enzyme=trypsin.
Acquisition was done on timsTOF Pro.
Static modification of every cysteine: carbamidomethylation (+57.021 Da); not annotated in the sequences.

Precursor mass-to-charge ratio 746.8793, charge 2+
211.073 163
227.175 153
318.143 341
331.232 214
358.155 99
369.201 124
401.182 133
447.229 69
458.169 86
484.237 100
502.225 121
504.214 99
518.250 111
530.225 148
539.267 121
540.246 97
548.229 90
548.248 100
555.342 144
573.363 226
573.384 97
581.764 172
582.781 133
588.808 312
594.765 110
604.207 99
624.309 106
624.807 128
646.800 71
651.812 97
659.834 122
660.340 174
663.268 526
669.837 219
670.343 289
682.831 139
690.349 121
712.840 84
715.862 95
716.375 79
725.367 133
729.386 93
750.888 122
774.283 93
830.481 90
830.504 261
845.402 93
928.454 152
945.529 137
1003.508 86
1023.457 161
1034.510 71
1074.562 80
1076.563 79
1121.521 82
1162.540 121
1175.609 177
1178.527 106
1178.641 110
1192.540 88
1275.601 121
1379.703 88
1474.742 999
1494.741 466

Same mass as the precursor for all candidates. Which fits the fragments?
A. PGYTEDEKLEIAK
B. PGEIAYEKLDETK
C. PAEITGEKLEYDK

PGYTEDEKLEIAK, choice A. Matches (b and y ions) = 13 for A, 1 for B and 0 for C.

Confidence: secure, 99%
Fragment ions: 318.14 = b3 | 331.23 = y3 | 401.18 = b4-H2O | 530.23 = b5-H2O | 548.23 = b5 | 555.34 = y5-H2O | 573.36 = y5 | 581.76 = b10^2 | 663.27 = b6 | 669.84 = y11^2 | 670.34 = y11^2 M+1 | 774.28 = b7-H2O | 830.50 = y7 | 945.53 = y8 | 1074.56 = y9 | 1162.54 = b10 | 1175.61 = y10 | 1275.60 = b11